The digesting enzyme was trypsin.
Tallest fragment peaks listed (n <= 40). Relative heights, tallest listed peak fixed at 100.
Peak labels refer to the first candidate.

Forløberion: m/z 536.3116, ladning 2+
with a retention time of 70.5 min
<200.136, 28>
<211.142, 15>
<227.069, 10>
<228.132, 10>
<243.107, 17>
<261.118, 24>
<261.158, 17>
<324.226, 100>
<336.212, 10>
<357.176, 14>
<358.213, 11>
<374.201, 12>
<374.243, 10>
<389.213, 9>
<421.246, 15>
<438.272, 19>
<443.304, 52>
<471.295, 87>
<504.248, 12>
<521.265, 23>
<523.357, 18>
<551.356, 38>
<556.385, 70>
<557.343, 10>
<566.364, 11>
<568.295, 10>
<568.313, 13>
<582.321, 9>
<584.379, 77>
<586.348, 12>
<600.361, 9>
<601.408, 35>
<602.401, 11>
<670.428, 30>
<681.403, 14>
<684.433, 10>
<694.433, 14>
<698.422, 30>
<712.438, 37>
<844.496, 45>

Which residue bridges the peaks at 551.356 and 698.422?
gap=147.066; residue=phenylalanine (F); residue mass=147.068

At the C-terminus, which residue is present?
N = asparagine.

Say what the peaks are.
200.136: a2, 228.132: b2, 243.107: y2-H2O, 261.118: y2, 324.226: internal IPL, 357.176: y3-NH3, 374.201: y3, 374.243: internal LLF, 421.246: b4-NH3, 438.272: b4, 471.295: internal PLLF, 504.248: y4-NH3, 521.265: y4, 523.357: a5, 551.356: b5, 584.379: internal PLLFL, 670.428: a6, 681.403: b6-NH3, 698.422: b6, 712.438: internal PLLFLQ, 844.496: y7

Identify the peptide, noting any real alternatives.
1. NIPLLFLQN (prob. 0.99)

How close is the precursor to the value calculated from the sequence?
The error is -3.5 ppm relative to the theoretical m/z of 536.3135.

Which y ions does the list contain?
y2, y3, y4 and y7.